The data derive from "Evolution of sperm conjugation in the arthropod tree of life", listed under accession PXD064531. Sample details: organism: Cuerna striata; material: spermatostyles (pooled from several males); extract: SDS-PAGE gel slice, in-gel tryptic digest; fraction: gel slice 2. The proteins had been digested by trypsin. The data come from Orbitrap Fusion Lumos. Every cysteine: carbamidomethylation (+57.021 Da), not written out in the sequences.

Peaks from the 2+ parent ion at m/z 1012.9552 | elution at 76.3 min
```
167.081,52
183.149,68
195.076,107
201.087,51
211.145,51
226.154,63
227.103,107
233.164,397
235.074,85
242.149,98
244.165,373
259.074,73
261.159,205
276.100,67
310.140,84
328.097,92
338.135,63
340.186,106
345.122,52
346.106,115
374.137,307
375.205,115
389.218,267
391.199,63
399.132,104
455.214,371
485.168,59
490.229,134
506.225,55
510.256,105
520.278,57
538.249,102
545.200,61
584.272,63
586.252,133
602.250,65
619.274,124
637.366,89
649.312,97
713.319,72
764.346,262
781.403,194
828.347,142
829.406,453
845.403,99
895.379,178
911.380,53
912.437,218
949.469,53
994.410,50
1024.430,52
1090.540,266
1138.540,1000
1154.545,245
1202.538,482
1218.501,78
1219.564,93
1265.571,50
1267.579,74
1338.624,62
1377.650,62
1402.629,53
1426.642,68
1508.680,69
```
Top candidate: FLQM(+15.99)SAEPEM(+15.99)PLEDMPK (99%)
Chemical formula: C87H137N19O30S3 | Error: +0.9 ppm | Explained intensity: 54% | Cleavages seen: 9 of 16 | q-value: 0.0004 | Observed mass: 2023.896 Da
What each peak is:
1138.540 y10-CH4SO
1202.538 y10
829.406 y7
233.164 a2
244.165 y2
455.214 internal-PLED
374.137 internal-PEM(+15.99)
389.218 b3
261.159 b2
490.229 y4
586.252 internal-PLEDM
619.274 y5
375.205 y3
340.186 internal-PLE
1267.579 y11-CH4SO
713.319 internal-PEM(+15.99)PLE
602.250 y5-NH3
226.154 y2-H2O
584.272 internal-PEM(+15.99)PL
1338.624 y12-CH4SO
1402.629 y12